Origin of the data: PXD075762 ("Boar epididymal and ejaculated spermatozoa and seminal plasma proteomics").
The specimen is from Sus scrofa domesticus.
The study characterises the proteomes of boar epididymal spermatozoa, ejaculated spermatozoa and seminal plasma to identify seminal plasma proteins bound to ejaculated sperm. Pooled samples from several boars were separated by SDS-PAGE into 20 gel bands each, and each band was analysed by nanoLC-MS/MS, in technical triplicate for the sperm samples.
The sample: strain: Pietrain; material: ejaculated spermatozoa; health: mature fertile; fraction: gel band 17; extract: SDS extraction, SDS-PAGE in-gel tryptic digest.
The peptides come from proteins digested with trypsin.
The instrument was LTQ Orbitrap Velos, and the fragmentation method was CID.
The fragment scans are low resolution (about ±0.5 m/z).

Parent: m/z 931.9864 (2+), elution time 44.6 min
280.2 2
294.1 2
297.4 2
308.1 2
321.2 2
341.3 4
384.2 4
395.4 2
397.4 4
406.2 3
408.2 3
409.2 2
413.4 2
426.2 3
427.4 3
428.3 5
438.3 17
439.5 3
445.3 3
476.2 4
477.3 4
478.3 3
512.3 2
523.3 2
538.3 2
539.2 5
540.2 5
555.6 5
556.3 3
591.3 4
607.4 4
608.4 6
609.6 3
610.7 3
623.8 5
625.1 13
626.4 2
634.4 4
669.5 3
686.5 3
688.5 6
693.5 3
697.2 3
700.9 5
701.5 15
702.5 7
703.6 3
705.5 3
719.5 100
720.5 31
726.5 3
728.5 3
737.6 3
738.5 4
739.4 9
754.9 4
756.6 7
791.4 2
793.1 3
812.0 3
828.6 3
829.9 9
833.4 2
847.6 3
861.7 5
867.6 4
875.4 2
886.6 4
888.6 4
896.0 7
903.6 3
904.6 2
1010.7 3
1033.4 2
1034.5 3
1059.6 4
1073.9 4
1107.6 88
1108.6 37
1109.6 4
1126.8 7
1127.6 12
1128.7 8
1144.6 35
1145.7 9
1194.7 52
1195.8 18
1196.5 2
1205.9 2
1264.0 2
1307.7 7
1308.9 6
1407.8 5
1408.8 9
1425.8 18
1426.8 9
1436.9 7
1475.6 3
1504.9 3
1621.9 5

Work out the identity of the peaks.
341.3 y3, 438.3 y4, 439.5 y4 isotope, 538.3 b5-H2O, 556.3 b5, 669.5 b6, 701.5 y7-H2O, 719.5 y7, 720.5 y7 isotope, 728.5 a7, 738.5 b7-H2O, 739.4 b7-NH3, 756.6 b7, 847.6 y8, 1107.6 y10, 1108.6 y10 isotope, 1127.6 b10-NH3, 1128.7 b10-NH3 isotope, 1144.6 b10, 1145.7 b10 isotope, 1194.7 y11, 1195.8 y11 isotope, 1307.7 y12, 1407.8 b13-H2O, 1408.8 b13-NH3, 1425.8 b13, 1426.8 b13 isotope, 1436.9 y13, 1621.9 y15

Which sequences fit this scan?
IQGQELSPYQPPSPPPK [almost certain]